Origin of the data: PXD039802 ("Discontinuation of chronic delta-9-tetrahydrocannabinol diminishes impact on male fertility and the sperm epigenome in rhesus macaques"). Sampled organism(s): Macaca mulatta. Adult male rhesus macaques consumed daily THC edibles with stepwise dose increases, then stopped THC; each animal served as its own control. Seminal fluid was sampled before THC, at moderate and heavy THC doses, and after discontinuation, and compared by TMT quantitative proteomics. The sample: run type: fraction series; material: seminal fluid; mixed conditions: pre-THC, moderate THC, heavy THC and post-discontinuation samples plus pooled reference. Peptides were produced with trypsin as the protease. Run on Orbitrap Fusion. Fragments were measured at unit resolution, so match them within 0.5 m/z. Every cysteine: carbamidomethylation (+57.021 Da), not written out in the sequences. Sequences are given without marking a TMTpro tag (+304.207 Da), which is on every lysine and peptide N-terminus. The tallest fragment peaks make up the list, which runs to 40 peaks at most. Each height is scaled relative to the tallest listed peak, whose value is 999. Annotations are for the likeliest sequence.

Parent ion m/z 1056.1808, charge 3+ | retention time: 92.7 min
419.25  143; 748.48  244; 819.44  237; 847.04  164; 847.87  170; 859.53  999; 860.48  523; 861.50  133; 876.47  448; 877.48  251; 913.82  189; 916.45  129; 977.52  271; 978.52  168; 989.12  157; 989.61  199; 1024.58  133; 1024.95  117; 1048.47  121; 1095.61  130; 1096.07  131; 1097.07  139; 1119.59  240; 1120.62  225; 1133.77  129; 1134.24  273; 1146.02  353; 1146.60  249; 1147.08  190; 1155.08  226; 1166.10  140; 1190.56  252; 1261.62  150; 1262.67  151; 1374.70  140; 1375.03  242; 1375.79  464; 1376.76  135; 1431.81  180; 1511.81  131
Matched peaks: y3 at 419.25 | y7 at 819.44 | b6 at 859.53 | b6 13C at 860.48 | y8 at 876.47 | y8 13C at 877.48 | y9 at 977.52 | y9 13C at 978.52 | b19²⁺ at 989.12 | b20²⁺ at 1024.58 | y10 at 1048.47 | b22²⁺ at 1095.61 | y24-H2O²⁺ at 1097.07 | y11 at 1119.59 | b23²⁺ at 1146.02 | y12 at 1190.56 | y13 at 1261.62 | b28²⁺ at 1375.03 | b12 at 1375.79 | b12 13C at 1376.76
Candidate: VGDSPVPGAGAYADDTAGAAAATGDGDILMR (confidence 90%)
Error: -0.1 ppm; Explained intensity: 61%; Bond coverage: 10 of 30; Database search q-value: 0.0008; Residues the ladder does not order: V1-V6, P7-Y12, A13-G18, D25-I28, L29-R31